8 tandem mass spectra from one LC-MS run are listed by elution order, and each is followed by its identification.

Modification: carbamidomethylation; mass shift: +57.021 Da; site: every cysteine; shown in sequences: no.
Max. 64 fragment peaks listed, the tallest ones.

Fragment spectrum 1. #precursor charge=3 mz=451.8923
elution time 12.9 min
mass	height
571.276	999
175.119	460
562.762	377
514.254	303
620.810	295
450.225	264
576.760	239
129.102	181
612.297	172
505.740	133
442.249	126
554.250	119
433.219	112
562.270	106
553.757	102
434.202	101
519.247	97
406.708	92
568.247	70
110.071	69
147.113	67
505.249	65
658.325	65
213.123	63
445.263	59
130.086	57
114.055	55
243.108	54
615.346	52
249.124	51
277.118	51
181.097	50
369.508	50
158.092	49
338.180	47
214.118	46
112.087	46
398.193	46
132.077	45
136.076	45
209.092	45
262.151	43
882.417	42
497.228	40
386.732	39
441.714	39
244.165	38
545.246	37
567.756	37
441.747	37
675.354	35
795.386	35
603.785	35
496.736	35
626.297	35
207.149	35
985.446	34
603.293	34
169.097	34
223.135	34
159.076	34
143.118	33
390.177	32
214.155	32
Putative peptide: [Acetyl]-AVNQSHTENRR, firm, 99%
Share of listed intensity explained: 64%
Order not shown by the fragments: T7-E8, N9-R10
Peak labels:
175.119 → y1
445.263 → y3
223.135 → y3^2
675.354 → y5
338.180 → y5^2
406.708 → y6^2
450.225 → y7^2
514.254 → y8^2
571.276 → y9^2
620.810 → y10^2
114.055 → b1
213.123 → b2
158.092 → y1-NH3
658.325 → y5-NH3
795.386 → y6-NH3
398.193 → y6-NH3^2
882.417 → y7-NH3
441.714 → y7-NH3^2
505.249 → y8-H2O^2
505.740 → y8-NH3^2
562.270 → y9-H2O^2
562.762 → y9-NH3^2
612.297 → y10-NH3^2
214.118 → VN internal
243.108 → NQ internal
110.071 → H immonium
112.087 → R-NH3 immonium

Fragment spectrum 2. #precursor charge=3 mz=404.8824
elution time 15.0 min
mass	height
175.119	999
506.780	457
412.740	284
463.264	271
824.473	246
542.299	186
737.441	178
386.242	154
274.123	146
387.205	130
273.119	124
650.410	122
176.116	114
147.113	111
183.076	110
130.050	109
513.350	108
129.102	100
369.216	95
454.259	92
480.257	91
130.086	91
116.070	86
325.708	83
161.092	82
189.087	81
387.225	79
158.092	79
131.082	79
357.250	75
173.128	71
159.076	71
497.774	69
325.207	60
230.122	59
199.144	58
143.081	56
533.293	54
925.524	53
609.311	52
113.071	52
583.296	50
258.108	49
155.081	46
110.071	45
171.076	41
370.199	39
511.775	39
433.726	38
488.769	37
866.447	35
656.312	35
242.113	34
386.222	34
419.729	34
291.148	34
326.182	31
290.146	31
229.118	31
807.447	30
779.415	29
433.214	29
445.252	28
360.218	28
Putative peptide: [Acetyl]-SASTSSHRPIK, firm, 99%
Share of listed intensity explained: 51%
Order not shown by the fragments: P9-I10
Peak labels:
147.113 → y1
357.250 → y3
513.350 → y4
650.410 → y5
325.708 → y5^2
737.441 → y6
824.473 → y7
412.740 → y7^2
925.524 → y8
463.264 → y8^2
506.780 → y9^2
542.299 → y10^2
130.050 → b1
129.102 → y1-H2O
130.086 → y1-NH3
360.218 → y6-H2O^2
807.447 → y7-NH3
454.259 → y8-H2O^2
497.774 → y9-H2O^2
533.293 → y10-H2O^2
183.076 → b2-H2O
131.082 → AS-CO internal
159.076 → AS internal
161.092 → ST-CO internal
171.076 → ST-H2O internal
189.087 → ST internal
110.071 → H immonium

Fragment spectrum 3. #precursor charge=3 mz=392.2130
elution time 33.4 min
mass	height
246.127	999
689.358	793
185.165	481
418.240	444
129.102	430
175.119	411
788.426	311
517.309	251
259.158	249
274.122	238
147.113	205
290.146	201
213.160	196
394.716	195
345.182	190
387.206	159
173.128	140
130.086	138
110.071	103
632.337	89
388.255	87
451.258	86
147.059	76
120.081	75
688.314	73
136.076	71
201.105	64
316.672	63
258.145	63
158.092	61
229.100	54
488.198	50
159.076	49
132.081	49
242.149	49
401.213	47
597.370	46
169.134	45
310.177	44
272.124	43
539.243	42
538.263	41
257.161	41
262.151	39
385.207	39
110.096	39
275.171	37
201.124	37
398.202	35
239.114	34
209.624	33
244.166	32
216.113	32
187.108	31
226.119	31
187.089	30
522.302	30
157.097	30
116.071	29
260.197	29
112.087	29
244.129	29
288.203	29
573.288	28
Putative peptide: [Carbamyl]-MVLVGDVKDR, firm, 99%
Share of listed intensity explained: 75%
Order not shown by the fragments: M1-V2
Peak labels:
175.119 → y1
290.146 → y2
418.240 → y3
209.624 → y3^2
517.309 → y4
259.158 → y4^2
632.337 → y5
316.672 → y5^2
689.358 → y6
345.182 → y6^2
788.426 → y7
394.716 → y7^2
451.258 → y8^2
274.122 → b2
387.206 → b3
158.092 → y1-NH3
401.213 → y3-NH3
147.059 → a1
246.127 → a2
129.102 → VG-CO internal
157.097 → VG internal
185.165 → VL-CO internal
213.160 → VL internal
244.129 → KD internal
272.124 → VGD internal
385.207 → LVGD internal
112.087 → R-NH3 immonium

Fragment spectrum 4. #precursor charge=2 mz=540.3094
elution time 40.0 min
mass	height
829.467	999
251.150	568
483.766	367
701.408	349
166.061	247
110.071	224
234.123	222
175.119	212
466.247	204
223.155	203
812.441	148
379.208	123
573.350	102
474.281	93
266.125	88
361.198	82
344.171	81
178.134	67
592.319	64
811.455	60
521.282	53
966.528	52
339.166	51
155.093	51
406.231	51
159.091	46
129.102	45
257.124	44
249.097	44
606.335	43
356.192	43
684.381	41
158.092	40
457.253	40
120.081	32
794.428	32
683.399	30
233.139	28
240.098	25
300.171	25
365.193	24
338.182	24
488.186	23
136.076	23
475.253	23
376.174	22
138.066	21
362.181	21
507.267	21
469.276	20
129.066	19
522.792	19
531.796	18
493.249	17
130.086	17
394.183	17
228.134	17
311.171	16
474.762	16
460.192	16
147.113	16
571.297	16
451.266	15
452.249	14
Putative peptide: LHQQVLWR, firm, 99%
Share of listed intensity explained: 73%
Order not shown by the fragments: none
Peak labels:
175.119 → y1
361.198 → y2
474.281 → y3
573.350 → y4
701.408 → y5
829.467 → y6
966.528 → y7
483.766 → y7^2
251.150 → b2
379.208 → b3
507.267 → b4
606.335 → b5
158.092 → y1-NH3
344.171 → y2-NH3
457.253 → y3-NH3
684.381 → y5-NH3
812.441 → y6-NH3
475.253 → y7-NH3^2
233.139 → b2-H2O
362.181 → b3-NH3
223.155 → a2
531.796 → precursor-NH3^2
228.134 → QV internal
257.124 → QQ internal
266.125 → HQ internal
300.171 → LW internal
356.192 → QQV internal
394.183 → HQQ internal
469.276 → QQVL internal
493.249 → HQQV internal
110.071 → H immonium
159.091 → W immonium

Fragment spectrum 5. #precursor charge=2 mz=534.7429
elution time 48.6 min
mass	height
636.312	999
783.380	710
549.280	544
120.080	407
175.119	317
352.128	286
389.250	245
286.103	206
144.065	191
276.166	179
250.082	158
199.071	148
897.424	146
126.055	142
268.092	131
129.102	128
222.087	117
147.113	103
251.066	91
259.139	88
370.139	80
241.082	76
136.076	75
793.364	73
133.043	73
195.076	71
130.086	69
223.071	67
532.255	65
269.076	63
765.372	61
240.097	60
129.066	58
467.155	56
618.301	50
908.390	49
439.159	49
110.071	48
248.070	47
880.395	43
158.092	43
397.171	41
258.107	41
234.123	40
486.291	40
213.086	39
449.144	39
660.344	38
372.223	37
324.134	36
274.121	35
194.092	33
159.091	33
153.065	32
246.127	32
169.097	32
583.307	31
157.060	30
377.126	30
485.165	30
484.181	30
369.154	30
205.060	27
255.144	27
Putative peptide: [Acetyl]-ENFSCLTR, firm, 99%
Share of listed intensity explained: 64%
Order not shown by the fragments: none
Peak labels:
175.119 → y1
276.166 → y2
389.250 → y3
549.280 → y4
636.312 → y5
783.380 → y6
897.424 → y7
286.103 → b2
158.092 → y1-NH3
259.139 → y2-NH3
372.223 → y3-NH3
532.255 → y4-NH3
618.301 → y5-H2O
765.372 → y6-H2O
880.395 → y7-NH3
268.092 → b2-H2O
269.076 → b2-NH3
144.065 → a1
258.107 → a2
246.127 → CL-CO internal
248.070 → SC internal
274.121 → CL internal
120.080 → F immonium
133.043 → C(cam) immonium

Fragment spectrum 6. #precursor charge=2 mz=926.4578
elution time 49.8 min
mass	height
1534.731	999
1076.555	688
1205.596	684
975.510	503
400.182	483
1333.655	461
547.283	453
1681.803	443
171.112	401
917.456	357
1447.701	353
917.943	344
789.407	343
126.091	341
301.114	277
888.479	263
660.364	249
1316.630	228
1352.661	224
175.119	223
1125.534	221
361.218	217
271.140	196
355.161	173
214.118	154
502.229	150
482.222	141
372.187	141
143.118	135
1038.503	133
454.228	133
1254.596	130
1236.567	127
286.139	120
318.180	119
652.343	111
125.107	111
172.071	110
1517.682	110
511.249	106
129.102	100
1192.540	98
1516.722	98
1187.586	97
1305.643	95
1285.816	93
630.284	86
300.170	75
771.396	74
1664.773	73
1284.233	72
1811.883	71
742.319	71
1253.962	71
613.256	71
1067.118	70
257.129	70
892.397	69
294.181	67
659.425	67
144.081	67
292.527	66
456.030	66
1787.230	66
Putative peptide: [Acetyl]-KFSNQETSVEIGESVR, firm, 99%
Share of listed intensity explained: 63%
Order not shown by the fragments: G12-E13, S14-V15
Peak labels:
175.119 → y1
361.218 → y3
547.283 → y5
660.364 → y6
789.407 → y7
888.479 → y8
975.510 → y9
1076.555 → y10
1205.596 → y11
1333.655 → y12
1447.701 → y13
1534.731 → y14
1681.803 → y15
171.112 → b1
318.180 → b2
1192.540 → b10
771.396 → y7-H2O
1187.586 → y11-H2O
1316.630 → y12-NH3
1516.722 → y14-H2O
1664.773 → y15-NH3
300.170 → b2-H2O
502.229 → b4-NH3
630.284 → b5-NH3
143.118 → a1
917.456 → precursor-H2O^2
917.943 → precursor-NH3^2

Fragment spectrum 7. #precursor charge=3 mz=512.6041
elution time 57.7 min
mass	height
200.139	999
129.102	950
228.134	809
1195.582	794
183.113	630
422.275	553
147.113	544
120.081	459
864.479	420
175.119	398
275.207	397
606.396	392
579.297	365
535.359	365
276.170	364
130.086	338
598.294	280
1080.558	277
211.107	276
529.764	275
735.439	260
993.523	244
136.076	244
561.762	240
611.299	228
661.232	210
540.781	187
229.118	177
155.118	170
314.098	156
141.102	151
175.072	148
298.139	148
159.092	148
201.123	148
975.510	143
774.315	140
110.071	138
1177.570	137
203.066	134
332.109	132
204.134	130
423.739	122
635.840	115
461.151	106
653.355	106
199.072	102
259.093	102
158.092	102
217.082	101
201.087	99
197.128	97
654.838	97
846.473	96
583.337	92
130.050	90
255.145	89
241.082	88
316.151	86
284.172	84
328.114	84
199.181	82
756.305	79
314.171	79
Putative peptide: INLN[Deamidated]SEEEALFKK, firm, 99%
Share of listed intensity explained: 72%
Order not shown by the fragments: I1-N2
Peak labels:
147.113 → y1
275.207 → y2
422.275 → y3
535.359 → y4
606.396 → y5
735.439 → y6
864.479 → y7
993.523 → y8
1080.558 → y9
540.781 → y9^2
1195.582 → y10
598.294 → y10^2
654.838 → y11^2
228.134 → b2
129.102 → y1-H2O
130.086 → y1-NH3
846.473 → y7-H2O
423.739 → y7-H2O^2
975.510 → y8-H2O
1177.570 → y10-H2O
211.107 → b2-NH3
200.139 → a2
175.072 → N[Deamidated]S-CO internal
199.072 → SE-H2O internal
201.087 → EA internal
201.123 → LN[Deamidated]-CO internal
203.066 → N[Deamidated]S internal
217.082 → SE internal
229.118 → LN[Deamidated] internal
241.082 → EE-H2O internal
259.093 → EE internal
276.170 → FK internal
298.139 → LN[Deamidated]S-H2O internal
314.098 → N[Deamidated]SE-H2O internal
314.171 → EAL internal
316.151 → LN[Deamidated]S internal
332.109 → N[Deamidated]SE internal
461.151 → N[Deamidated]SEE internal
120.081 → F immonium

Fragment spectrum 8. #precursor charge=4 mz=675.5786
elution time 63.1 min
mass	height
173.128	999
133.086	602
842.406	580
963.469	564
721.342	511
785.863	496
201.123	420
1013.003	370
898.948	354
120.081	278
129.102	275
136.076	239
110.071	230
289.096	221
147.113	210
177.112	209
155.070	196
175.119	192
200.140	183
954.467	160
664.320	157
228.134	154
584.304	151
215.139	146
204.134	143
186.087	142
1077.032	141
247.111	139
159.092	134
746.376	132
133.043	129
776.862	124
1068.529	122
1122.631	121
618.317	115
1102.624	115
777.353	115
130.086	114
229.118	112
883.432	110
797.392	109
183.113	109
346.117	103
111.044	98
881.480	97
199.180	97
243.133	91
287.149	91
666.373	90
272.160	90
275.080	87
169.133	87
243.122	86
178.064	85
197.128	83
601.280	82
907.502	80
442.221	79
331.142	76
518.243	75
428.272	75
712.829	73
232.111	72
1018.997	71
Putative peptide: SIANCQVELLENCGHSVVMERPR selected as M+1, good, 90%
Share of listed intensity explained: 61%
Order not shown by the fragments: S1-I2, N4-C5, G14-E20, R21-P22
Peak labels:
175.119 → y1
428.272 → y3
584.304 → y10^2
664.320 → y11^2
721.342 → y12^2
785.863 → y13^2
842.406 → y14^2
898.948 → y15^2
963.469 → y16^2
1013.003 → y17^2
1077.032 → y18^2
201.123 → b2
272.160 → b3
712.829 → y12-NH3^2
776.862 → y13-H2O^2
777.353 → y13-NH3^2
954.467 → y16-H2O^2
183.113 → b2-H2O
173.128 → a2
186.087 → AN internal
200.140 → QV-CO internal
215.139 → EL-CO internal
228.134 → QV internal
229.118 → VE internal
243.133 → EL internal
275.080 → NC internal
289.096 → CQ internal
346.117 → ANC internal
110.071 → H immonium
133.043 → C(cam) immonium

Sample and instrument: The sample derives from Homo sapiens. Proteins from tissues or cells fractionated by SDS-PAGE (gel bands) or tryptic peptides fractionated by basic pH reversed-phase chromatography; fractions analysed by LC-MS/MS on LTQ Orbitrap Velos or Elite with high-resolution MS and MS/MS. Sample details: clinical group: histologically normal; time: adult; material: ovary; extract: SDS-PAGE gel protein fractionation; method: gel fractionation, LTQ Orbitrap Elite; fraction: 19. Peptides were generated by digestion with trypsin. The fragments were produced by HCD.